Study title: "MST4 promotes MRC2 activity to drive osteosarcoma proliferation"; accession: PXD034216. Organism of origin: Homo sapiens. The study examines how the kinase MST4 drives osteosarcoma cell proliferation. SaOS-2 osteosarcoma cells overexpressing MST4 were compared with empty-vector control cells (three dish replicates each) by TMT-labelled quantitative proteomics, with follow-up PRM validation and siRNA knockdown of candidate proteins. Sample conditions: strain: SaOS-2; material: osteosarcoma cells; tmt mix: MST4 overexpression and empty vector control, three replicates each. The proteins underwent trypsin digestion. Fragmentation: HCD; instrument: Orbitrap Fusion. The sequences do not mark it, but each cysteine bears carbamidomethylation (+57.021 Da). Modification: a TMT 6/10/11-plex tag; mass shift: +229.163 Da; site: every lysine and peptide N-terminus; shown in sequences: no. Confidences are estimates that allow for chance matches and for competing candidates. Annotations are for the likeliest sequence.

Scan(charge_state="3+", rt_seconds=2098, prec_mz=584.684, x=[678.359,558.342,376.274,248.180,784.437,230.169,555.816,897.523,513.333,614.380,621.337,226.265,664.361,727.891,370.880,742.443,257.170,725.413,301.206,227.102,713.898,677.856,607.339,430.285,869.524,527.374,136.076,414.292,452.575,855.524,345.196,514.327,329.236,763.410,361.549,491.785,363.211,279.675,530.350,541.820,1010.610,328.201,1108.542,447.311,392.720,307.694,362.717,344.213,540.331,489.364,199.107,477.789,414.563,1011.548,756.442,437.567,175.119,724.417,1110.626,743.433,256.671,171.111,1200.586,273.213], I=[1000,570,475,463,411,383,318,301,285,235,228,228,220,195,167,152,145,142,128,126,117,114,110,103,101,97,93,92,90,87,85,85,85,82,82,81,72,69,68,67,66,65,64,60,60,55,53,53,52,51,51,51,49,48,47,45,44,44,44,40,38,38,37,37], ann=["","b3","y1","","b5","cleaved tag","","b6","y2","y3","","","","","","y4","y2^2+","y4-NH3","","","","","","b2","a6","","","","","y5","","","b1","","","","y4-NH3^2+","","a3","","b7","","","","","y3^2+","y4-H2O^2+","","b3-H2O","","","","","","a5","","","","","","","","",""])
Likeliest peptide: VTQPELIQTHK (confidence 99%)
Elemental formula: C73[13C]8H136N18[15N]2O22; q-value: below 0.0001; Protein match: Ubiquitin carboxyl-terminal hydrolase BAP1 (BAP1, Q92560); Position in protein: 265-275; Organism: Homo sapiens